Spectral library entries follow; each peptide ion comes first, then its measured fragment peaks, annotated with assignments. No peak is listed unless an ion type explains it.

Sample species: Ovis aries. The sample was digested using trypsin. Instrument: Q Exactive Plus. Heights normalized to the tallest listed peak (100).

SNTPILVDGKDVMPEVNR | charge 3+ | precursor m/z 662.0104
[174.087]=4 [a(2)]
[175.119]=12 [y(1)]
[181.097]=4 [int TP-18]
[183.149]=29 [int PI-28]
[185.055]=9 [b(2)-17]
[185.165]=6 [int LV-28]
[186.123]=5 [int GK]
[199.107]=4 [int TP]
[199.181]=3 [int IL-28]
[202.082]=37 [b(2)]
[211.144]=25 [int PI]
[213.160]=5 [int LV]
[216.097]=3 [int NT]
[227.103]=4 [int PE]
[227.175]=3 [int IL]
[286.102]=3 [b(3)-17]
[289.162]=3 [y(2)]
[294.181]=8 [int TPI-18]
[301.152]=5 [int DGK]
[303.130]=9 [b(3)]
[307.666]=8 [y(5)(2+)]
[312.191]=4 [int TPI]
[324.228]=16 [int PIL]
[388.230]=12 [y(3)]
[416.178]=4 [int DGKD]
[423.296]=4 [int PILV]
[517.273]=8 [y(4)]
[538.322]=5 [int PILVD]
[572.794]=3 [y(10)(2+)]
[597.299]=7 [y(5)-17]
[614.325]=100 [y(5)]
[679.841]=4 [y(12)(2+)]
[736.381]=12 [y(13)(2+)]
[745.364]=34 [y(6)]
[841.449]=10 [y(15)(2+)]
[844.433]=25 [y(7)]
[959.460]=33 [y(8)]
[1087.555]=4 [y(9)]
[1144.578]=20 [y(10)]
[1259.605]=24 [y(11)]
[1358.674]=13 [y(12)]
[1471.759]=7 [y(13)]
Probability: 0.99